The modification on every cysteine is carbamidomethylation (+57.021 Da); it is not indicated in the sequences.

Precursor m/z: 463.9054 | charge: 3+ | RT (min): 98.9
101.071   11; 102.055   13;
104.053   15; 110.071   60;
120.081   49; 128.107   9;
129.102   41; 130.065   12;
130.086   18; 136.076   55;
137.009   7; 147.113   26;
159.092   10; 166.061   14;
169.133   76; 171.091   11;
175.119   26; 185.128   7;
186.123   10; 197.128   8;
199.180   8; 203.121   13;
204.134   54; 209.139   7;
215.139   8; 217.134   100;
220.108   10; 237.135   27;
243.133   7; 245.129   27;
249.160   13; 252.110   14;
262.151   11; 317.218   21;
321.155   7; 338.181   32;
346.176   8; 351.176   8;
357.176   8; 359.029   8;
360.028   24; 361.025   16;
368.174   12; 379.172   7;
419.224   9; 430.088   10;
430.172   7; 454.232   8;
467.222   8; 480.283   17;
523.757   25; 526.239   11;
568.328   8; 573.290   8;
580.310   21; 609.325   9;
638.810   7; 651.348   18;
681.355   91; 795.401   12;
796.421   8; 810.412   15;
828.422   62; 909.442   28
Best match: LMVHNWEYLGK
Match probability: 0.99
Elemental formula: C65H96N16O16S
Precursor error: +2.4 ppm
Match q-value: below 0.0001
Protein's organism: Mus musculus
Precursor neutral mass: 1388.694 Da
Peak assignments:
101.071   11 "?"; 102.055   13 "imm(E)";
104.053   15 "imm(M)"; 110.071   60 "imm(H)";
120.081   49 "?"; 128.107   9 "?";
129.102   41 "y1-H2O+"; 130.065   12 "?";
130.086   18 "y1-NH3+"; 136.076   55 "imm(Y)";
137.009   7 "?"; 147.113   26 "y1+";
159.092   10 "imm(W)"; 166.061   14 "?";
169.133   76 "?"; 171.091   11 "?";
175.119   26 "?"; 185.128   7 "?";
186.123   10 "y2-H2O+"; 197.128   8 "?";
199.180   8 "?"; 203.121   13 "?";
204.134   54 "y2+"; 209.139   7 "?";
215.139   8 "?"; 217.134   100 "a2+";
220.108   10 "?"; 237.135   27 "?";
243.133   7 "?"; 245.129   27 "b2+";
249.160   13 "?"; 252.110   14 "?";
262.151   11 "?"; 317.218   21 "y3+";
321.155   7 "?"; 338.181   32 "?";
346.176   8 "?"; 351.176   8 "internal VHN";
357.176   8 "?"; 359.029   8 "?";
360.028   24 "?"; 361.025   16 "?";
368.174   12 "internal MVH"; 379.172   7 "?";
419.224   9 "?"; 430.088   10 "?";
430.172   7 "internal NWE"; 454.232   8 "?";
467.222   8 "?"; 480.283   17 "y4+";
523.757   25 "y8++"; 526.239   11 "?";
568.328   8 "?"; 573.290   8 "y9++";
580.310   21 "?"; 609.325   9 "y5+";
638.810   7 "y10++"; 651.348   18 "?";
681.355   91 "?"; 795.401   12 "y6+";
796.421   8 "?"; 810.412   15 "?";
828.422   62 "?"; 909.442   28 "y7+"

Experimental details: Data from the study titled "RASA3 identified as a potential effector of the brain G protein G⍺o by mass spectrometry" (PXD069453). The material is from Mus musculus. Cleavage enzyme: trypsin. Instrument of acquisition: Q Exactive Plus.